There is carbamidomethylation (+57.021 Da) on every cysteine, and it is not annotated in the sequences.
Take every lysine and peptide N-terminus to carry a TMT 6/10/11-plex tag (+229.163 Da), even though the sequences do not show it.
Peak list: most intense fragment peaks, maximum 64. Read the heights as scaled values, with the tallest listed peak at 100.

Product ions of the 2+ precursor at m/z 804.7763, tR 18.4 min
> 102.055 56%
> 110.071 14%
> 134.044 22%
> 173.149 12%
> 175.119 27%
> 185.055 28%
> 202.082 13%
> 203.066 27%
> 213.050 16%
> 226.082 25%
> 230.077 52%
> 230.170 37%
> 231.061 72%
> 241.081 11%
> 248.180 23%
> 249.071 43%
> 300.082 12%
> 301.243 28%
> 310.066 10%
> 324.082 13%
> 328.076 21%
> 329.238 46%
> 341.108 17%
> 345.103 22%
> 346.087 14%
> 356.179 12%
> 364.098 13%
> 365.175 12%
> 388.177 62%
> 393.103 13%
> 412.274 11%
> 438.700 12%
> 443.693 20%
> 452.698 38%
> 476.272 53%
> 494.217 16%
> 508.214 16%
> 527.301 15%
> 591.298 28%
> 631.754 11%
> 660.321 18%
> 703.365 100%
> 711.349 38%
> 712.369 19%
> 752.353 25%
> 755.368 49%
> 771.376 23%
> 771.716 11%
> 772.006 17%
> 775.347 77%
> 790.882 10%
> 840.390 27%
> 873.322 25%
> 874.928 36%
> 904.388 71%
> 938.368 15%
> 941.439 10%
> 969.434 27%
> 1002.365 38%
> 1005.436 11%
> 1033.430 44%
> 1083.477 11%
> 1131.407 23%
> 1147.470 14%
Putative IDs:
1. VM[Oxidation]DS[Phospho]DEENDDD - 0.99
Chemical formula: C55[13C]4H91N13[15N]O34PS
Bond coverage: 9 of 10
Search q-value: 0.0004
Protein's organism: Danio rerio
Neutral mass: 1607.538 Da
Order not fixed by the main ion series: S4-D5
Assignments: 134.044 (y1+) | 249.071 (y2+) | 364.098 (y3+) | 329.238 (b1+) | 476.272 (b2+) | 591.298 (b3+) | 873.322 (b5+) | 1002.365 (b6+) | 1131.407 (b7+) | 231.061 (y2-H2O+) | 346.087 (y3-H2O+) | 412.274 (b2-CH4SO+) | 527.301 (b3-CH4SO+) | 660.321 (b4-H3PO4+) | 775.347 (b5-H3PO4+) | 904.388 (b6-H3PO4+) | 938.368 (b6-CH4SO+) | 1033.430 (b7-H3PO4+) | 1147.470 (b8-H3PO4+) | 301.243 (a1+) | 345.103 (internal-NDD) | 102.055 (imm(E)) | 230.170 (tag ion)

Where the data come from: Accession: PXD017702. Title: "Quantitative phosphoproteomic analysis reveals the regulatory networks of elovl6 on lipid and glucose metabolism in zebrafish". The sample derives from Danio rerio. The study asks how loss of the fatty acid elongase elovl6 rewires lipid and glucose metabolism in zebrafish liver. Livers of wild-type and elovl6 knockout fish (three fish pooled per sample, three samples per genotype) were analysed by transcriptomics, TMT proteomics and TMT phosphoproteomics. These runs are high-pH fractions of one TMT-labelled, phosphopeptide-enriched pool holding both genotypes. Sample details: material: liver; extract: IMAC phosphopeptide enrichment; tmt mix: wild type and elovl6 knockout livers. Peptides were produced with trypsin as the protease. The measurements used Q Exactive Plus as the mass spectrometer and HCD for fragmentation.